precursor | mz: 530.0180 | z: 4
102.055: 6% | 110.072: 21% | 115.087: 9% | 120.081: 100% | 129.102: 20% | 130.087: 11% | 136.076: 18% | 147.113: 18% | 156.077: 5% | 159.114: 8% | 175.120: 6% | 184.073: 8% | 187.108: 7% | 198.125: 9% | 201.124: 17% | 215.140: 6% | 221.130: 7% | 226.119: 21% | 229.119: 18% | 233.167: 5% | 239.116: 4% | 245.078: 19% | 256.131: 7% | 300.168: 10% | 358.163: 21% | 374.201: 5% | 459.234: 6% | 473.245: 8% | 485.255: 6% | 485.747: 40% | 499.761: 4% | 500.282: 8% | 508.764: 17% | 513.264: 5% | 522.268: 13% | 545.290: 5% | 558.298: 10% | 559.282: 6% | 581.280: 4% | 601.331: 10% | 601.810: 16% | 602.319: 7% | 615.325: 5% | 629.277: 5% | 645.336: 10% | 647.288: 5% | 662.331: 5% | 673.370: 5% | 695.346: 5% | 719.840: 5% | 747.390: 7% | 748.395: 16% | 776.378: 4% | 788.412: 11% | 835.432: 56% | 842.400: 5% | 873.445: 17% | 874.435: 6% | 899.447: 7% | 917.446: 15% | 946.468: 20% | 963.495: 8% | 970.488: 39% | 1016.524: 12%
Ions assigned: y(1) +K = 147.113; y(4) +NFH = 545.290; y(5) +K = 673.370; y(6) +D = 788.412; y(7) +E = 917.446; y(7)^2+ = 459.234; y(8) +V = 1016.524; y(8)^2+ = 508.764; y(9)^2+ +V = 558.298; y(10)^2+ +S = 601.810; y(11)^2+ +S = 645.336; y(13)^3+ +TF = 513.264; y(1)-H2O = 129.102; y(1)-NH3 = 130.087; y(7)-H2O = 899.447; y(8)-H2O^2+ = 499.761; imm(E) = 102.055; imm(H) = 110.072; imm(F) = 120.081
First choice: NNTHLTFSSVVEDKNFHK (0.99)
Cleavages seen: 10 of 17
Species: Saccharomyces cerevisiae
Residues the ladder does not order: N1-L5, T6-F7, N15-H17

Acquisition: The material is from Saccharomyces cerevisiae. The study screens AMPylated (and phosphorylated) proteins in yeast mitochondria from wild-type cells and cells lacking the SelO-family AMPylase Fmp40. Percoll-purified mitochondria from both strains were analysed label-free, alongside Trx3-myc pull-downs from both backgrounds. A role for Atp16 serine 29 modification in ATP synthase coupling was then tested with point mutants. Recorded for this sample: material: mitochondria; genotype: fmp40 deletion; method: Orbitrap Exploris 480, DDA positive mode. The protease here was trypsin. Fragmentation: HCD.